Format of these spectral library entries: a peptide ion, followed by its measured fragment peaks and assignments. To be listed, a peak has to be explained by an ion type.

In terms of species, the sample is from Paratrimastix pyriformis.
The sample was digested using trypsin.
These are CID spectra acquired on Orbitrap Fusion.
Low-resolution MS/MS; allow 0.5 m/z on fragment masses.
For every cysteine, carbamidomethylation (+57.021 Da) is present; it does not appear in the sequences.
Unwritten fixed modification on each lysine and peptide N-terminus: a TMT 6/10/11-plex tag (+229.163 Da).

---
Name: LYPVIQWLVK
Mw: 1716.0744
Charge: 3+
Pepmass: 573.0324
Mz: [376.40,377.50,387.68,408.46,452.10,475.43,476.34,565.51,588.34,622.05,671.31,702.46,774.41,815.39,943.48]
intensity: [44,5,4,7,8,52,11,42,13,100,32,9,5,2,12]
annotation: ["y1","y1 isotope","y4++","b5++","y5++","y2","y2 isotope","b7++","y3","b8++","b9++","b4","y4","b5","b6"]
How sure: confident, 99%